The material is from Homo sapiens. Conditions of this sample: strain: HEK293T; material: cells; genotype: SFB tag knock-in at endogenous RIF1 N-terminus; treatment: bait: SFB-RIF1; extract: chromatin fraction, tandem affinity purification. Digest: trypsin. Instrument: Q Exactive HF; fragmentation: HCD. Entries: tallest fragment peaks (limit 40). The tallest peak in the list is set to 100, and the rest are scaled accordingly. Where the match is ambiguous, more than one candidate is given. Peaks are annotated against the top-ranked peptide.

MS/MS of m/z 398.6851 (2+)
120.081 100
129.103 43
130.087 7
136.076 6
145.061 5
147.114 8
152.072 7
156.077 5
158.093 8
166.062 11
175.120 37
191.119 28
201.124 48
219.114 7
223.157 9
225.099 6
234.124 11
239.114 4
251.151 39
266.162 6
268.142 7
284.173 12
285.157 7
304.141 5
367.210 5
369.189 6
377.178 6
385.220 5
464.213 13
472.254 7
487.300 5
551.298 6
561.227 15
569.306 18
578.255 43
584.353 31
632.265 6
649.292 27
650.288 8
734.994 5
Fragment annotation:
m/z 175.120: y1
m/z 377.178: y3
m/z 464.213: y4
m/z 578.255: y5
m/z 649.292: y6
m/z 219.114: b2
m/z 158.093: y1-17
m/z 561.227: y5-17
m/z 632.265: y6-17
m/z 191.119: a2
m/z 120.081: imm. F
Best hit: FANSSDR
Certainty: near certain
Calculated monoisotopic mass: 795.3511 Da
Precursor mass error: +5.7 ppm
Explained intensity: 46%
Order taken from the database: S5-D6